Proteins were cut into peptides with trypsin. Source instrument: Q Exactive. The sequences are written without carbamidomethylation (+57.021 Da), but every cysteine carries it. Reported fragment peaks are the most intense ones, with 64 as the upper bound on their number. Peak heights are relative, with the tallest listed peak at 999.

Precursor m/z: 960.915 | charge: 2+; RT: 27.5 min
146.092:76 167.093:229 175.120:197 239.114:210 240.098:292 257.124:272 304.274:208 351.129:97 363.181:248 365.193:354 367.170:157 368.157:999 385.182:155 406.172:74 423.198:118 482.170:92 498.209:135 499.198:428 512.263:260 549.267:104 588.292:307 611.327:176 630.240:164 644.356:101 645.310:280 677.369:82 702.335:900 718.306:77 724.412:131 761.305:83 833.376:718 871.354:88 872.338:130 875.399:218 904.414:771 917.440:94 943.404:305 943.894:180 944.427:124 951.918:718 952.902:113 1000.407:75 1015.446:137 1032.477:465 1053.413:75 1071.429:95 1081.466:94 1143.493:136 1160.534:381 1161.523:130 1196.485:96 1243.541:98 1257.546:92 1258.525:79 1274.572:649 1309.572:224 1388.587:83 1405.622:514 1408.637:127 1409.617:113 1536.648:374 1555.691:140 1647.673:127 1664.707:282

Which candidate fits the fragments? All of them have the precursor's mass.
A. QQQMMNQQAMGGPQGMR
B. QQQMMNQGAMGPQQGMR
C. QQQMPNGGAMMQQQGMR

A: QQQMMNQQAMGGPQGMR.

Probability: 99%
Assigned peaks: y1 = 175.120 | y3 = 363.181 | y5 = 588.292 | y6 = 645.310 | y7 = 702.335 | y8 = 833.376 | y9 = 904.414 | y10 = 1032.477 | y11 = 1160.534 | y12 = 1274.572 | y13 = 1405.622 | y14 = 1536.648 | y15 = 1664.707 | b2 = 257.124 | b3 = 385.182 | b6 = 761.305 | y10-NH3 = 1015.446 | y11-NH3 = 1143.493 | y12-NH3 = 1257.546 | y13-NH3 = 1388.587 | y15-NH3 = 1647.673 | b2-H2O = 239.114 | b2-NH3 = 240.098 | b3-H2O = 367.170 | b3-NH3 = 368.157 | b4-H2O = 498.209 | b4-NH3 = 499.198 | b5-NH3 = 630.240 | b7-H2O = 871.354 | b7-NH3 = 872.338 | b8-NH3 = 1000.407 | b9-NH3 = 1071.429 | b11-H2O = 1258.525 | precursor-H2O++ = 951.918